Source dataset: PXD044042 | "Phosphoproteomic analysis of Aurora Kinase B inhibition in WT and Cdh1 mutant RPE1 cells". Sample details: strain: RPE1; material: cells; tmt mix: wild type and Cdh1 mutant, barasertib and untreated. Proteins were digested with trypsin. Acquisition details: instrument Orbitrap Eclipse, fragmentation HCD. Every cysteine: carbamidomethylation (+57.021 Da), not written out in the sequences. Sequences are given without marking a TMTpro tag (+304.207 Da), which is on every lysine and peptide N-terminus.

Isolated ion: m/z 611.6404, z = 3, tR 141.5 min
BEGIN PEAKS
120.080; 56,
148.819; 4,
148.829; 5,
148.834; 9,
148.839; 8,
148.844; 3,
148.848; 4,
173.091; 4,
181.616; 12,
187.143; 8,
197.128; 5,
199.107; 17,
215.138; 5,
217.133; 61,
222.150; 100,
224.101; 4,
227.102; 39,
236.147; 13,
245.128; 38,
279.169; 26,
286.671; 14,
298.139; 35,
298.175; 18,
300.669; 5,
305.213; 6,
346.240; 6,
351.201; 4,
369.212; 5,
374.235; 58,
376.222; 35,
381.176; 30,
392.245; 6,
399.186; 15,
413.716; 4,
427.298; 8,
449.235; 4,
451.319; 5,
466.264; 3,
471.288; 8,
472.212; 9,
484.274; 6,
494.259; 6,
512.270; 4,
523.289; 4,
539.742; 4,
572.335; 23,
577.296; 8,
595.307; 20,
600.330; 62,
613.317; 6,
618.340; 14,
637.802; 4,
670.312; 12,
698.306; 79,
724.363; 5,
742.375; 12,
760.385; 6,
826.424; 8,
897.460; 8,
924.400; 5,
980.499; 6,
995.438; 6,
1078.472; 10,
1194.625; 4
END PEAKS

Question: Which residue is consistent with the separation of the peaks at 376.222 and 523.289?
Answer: Subtraction gives 147.067, which matches the residue mass of phenylalanine (F) (147.068).

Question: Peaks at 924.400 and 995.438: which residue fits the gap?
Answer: The step is 71.038; alanine (A) has residue mass 71.037 and matches it.

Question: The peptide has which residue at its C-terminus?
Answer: Leucine or isoleucine (L/I)

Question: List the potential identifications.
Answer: S[Phospho]PEPEATLTFPFL
ID confidence: high, 99%
Runners-up: none found

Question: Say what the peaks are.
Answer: 120.08 immonium F; 279.17 y2; 298.14 int PEA; 305.21 intact tag; 376.22 y3; 399.19 int PEAT; 471.29 b2-H3PO4; 472.21 b1; 512.27 int PEATL; 523.29 y4; 600.33 b3-H3PO4; 613.32 int PEATLT; 670.31 a3; 698.31 b3; 826.42 b5-H3PO4; 897.46 b6-H3PO4; 924.40 b5; 995.44 b6; 1078.47 b7-H2O

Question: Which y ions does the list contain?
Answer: y2, y3 and y4.

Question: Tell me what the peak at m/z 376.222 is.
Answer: The ion at m/z 376.222 is y3, corresponding to the last 3 residues (PFL), charge 1+.

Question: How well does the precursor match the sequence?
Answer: Theory gives m/z 611.6396; the error is then +1.3 ppm.